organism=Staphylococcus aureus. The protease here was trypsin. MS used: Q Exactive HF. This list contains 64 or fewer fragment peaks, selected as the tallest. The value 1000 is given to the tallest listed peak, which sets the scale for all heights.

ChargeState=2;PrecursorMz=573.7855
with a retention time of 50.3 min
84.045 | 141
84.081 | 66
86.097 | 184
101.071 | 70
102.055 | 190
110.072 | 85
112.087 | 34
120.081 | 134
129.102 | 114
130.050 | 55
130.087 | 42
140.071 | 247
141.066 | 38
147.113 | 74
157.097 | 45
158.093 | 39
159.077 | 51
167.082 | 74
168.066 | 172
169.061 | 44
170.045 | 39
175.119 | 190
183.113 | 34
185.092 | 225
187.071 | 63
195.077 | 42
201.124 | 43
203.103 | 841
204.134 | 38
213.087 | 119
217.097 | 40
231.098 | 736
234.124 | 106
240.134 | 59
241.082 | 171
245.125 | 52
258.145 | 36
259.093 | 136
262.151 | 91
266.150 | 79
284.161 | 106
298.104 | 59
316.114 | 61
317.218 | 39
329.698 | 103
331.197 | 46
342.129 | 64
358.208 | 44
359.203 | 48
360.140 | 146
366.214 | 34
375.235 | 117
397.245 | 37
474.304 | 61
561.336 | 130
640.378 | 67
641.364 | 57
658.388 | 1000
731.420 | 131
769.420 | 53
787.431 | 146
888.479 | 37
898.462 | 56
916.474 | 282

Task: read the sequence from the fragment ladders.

A precursor at m/z 573.7855 with charge 2+ means a neutral mass of 1145.556 Da.

Series: y; read from: C-terminus; start: water plus a proton (19.018):
y1 175.119: +156.101 = R
y2 262.151: +87.032 = S
y3 375.235: +113.084 = L/I
y4 474.304: +99.069 = V
y5 561.336: +87.032 = S
y6 658.388: +97.052 = P
y7 787.431: +129.043 = E
y8 916.474: +129.043 = E
What is left from the last y ion to MH+: 230.09 = a gap that could be E + T, or M + V

We read the b series from the N-terminus, starting from a proton (1.007):
b2 231.098: +230.091 = a gap that could be E + T, or M + V
b3 360.140: +129.042 = E

Result: {230.091}EEPSVLSR, incomplete where a mass is shown. I and L are not distinguished.

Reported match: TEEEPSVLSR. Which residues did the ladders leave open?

230.091: TE, 230.090 by calculation
Peptide mass: 1145.556 Da (calculated).

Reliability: 0.99
Identified fragments: 84.045 Imm-E-18; 86.097 Imm-L/I; 102.055 Imm-E; 112.087 Imm-R-17; 157.097 PS-28 internal; 158.093 y1-17; 167.082 PS-18 internal; 175.119 y1; 183.113 LS-18 internal; 185.092 PS internal; 201.124 LS internal; 203.103 a2; 213.087 b2-18; 231.098 b2; 241.082 EE-18 internal; 245.125 y2-17; 259.093 EE internal; 262.151 y2; 266.150 PSV-18 internal; 284.161 PSV internal; 329.698 y6^2+; 342.129 b3-18; 358.208 y3-17; 360.140 b3; 375.235 y3; 397.245 PSVL internal; 474.304 y4; 561.336 y5; 640.378 y6-18; 641.364 y6-17; 658.388 y6; 769.420 y7-18; 787.431 y7; 898.462 y8-18; 916.474 y8